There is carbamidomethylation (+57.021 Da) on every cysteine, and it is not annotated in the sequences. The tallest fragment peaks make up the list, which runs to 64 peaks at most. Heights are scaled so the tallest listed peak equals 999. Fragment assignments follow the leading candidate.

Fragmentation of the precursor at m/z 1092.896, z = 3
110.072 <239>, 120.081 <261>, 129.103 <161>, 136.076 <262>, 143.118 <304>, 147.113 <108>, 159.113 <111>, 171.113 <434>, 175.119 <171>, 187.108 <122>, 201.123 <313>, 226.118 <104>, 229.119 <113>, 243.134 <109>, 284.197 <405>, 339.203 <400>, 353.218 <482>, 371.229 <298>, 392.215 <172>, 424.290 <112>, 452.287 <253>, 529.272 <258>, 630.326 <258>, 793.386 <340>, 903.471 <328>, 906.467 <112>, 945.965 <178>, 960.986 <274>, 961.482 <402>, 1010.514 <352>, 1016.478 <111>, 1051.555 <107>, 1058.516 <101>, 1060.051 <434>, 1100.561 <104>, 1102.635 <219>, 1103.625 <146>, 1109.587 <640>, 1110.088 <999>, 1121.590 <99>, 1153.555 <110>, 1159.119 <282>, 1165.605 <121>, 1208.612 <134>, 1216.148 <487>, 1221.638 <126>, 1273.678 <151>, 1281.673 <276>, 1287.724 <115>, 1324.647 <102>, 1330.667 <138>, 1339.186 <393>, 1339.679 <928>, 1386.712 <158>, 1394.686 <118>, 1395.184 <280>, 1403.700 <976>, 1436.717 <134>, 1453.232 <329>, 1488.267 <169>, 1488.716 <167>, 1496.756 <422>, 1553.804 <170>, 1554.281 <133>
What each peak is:
y20(2+) M+1	1110.088
y25(2+)	1403.700
y24(2+) M+1	1339.679
y20(2+)	1109.587
y22(2+)	1216.148
b4-H2O	353.218
b2	171.113
y19(2+)	1060.051
y27(2+)	1496.756
b3	284.197
y17(2+) M+1	961.482
y24(2+)	1339.186
y18(2+)	1010.514
y7	793.386
y26(2+)	1453.232
y16(2+)	903.471
LS internal	201.123
a2	143.118
b4	371.229
y21(2+)	1159.119
y25-NH3(2+)	1395.184
y23(2+)	1281.673
y17(2+)	960.986
Y immonium	136.076
y5	529.272
y6	630.326
b5-H2O	452.287
H immonium	110.072
y4	392.215
y1-H2O	129.103
y24-NH3(2+)	1330.667
y11	1221.638
SV internal	187.108
y25-H2O(2+)	1394.686
VE internal	229.119
y8	906.467
SV-CO internal	159.113
y1	147.113
y19-NH3(2+)	1051.555
b10	1058.516
First choice: GLLSVEDMNVVVVDWNRGATTLIYTHASSK isolated at M+1 [90%]
Modified residues: none; Molecular formula: C144H231N39O46S; Monoisotopic mass: 3274.6656 Da; Intensity explained: 78%; Cleavages seen: 20 of 29; Precursor neutral mass: 3275.666 Da (M+1 peak); Stretches of unproven order: G1-L2, W15-A19, T20-L22, A27-S29

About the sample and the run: The biological source of the sample is Homo sapiens. Proteolysis: trypsin. How were the ions fragmented? By HCD.